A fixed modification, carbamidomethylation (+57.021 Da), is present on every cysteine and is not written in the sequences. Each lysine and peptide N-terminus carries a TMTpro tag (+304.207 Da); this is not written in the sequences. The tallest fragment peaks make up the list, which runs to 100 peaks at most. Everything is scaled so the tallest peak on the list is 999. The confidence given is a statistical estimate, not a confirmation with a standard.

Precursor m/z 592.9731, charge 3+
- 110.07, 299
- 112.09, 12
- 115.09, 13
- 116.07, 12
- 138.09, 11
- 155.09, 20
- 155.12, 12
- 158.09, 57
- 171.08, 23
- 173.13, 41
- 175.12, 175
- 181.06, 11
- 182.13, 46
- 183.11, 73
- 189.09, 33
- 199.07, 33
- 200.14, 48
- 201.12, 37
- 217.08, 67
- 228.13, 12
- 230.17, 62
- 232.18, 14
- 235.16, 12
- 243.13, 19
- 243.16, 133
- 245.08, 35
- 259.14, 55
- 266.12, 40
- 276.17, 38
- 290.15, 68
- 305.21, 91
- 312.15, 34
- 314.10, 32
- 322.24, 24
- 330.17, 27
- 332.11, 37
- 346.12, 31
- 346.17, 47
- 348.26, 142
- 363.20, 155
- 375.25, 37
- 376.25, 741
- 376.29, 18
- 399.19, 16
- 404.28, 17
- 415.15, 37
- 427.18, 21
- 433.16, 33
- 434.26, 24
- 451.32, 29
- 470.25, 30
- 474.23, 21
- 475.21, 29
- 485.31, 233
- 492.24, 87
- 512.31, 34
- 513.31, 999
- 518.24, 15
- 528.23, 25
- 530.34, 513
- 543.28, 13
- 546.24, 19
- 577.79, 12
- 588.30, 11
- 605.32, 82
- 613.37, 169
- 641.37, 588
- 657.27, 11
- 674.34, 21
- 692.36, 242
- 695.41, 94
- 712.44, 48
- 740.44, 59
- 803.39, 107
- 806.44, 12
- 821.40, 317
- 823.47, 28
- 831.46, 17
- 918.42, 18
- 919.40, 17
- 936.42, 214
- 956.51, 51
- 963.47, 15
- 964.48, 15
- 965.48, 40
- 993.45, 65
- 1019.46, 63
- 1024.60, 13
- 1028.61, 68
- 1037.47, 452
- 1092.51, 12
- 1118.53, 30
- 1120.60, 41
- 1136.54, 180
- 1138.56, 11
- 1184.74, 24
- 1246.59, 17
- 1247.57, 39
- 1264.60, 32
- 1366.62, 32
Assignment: AHQVTDESLESTR
Certainty: very strong
Theoretical neutral mass: 1775.8974 Da | Cleavages seen: 12 of 12 | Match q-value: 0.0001 | Species: Mus musculus | Precursor neutral mass: 1775.897 Da | Order not shown by the fragments: none
Interpreted peaks: 110.07 -> immonium H; 112.09 -> immonium R-NH3; 158.09 -> y1-NH3; 171.08 -> internal ST-H2O; 173.13 -> internal VT-CO; 175.12 -> y1; 183.11 -> internal VT-H2O; 189.09 -> internal ST; 199.07 -> internal TD-H2O; 200.14 -> internal QV-CO; 201.12 -> internal VT; 217.08 -> internal TD; 228.13 -> internal QV; 243.13 -> internal LE; 245.08 -> internal DE; 259.14 -> y2-NH3; 266.12 -> internal HQ; 276.17 -> y2; 305.21 -> tag ion; 312.15 -> internal ESL-H2O; 314.10 -> internal DES-H2O; 330.17 -> internal ESL; 332.11 -> internal DES; 346.12 -> internal TDE; 346.17 -> y3-NH3; 348.26 -> a1; 363.20 -> y3; 376.25 -> b1; 433.16 -> internal TDES; 470.25 -> b6-NH3^2; 474.23 -> y4-H2O; 475.21 -> y4-NH3; 485.31 -> a2; 492.24 -> y4; 513.31 -> b2; 543.28 -> b7^2; 577.79 -> b8-H2O^2; 588.30 -> y5-NH3; 605.32 -> y5; 613.37 -> a3; 641.37 -> b3; 674.34 -> y6-H2O; 692.36 -> y6; 712.44 -> a4; 740.44 -> b4; 803.39 -> y7-H2O; 821.40 -> y7; 823.47 -> b5-H2O; 918.42 -> y8-H2O; 919.40 -> y8-NH3; 936.42 -> y8; 956.51 -> b6; 1019.46 -> y9-H2O; 1037.47 -> y9; 1118.53 -> y10-H2O; 1136.54 -> y10; 1246.59 -> y11-H2O; 1247.57 -> y11-NH3; 1264.60 -> y11

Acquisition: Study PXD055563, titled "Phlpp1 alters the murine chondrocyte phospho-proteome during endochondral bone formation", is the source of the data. The sample comes from Mus musculus. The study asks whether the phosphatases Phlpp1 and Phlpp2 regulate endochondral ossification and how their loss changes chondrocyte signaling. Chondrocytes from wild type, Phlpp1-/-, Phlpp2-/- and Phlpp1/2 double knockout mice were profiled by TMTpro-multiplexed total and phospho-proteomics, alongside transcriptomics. Sample conditions: material: chondrocytes; extract: total protein (unenriched); fraction: 10. Protease for the digest: trypsin. For these measurements the instrument was Orbitrap Fusion Lumos.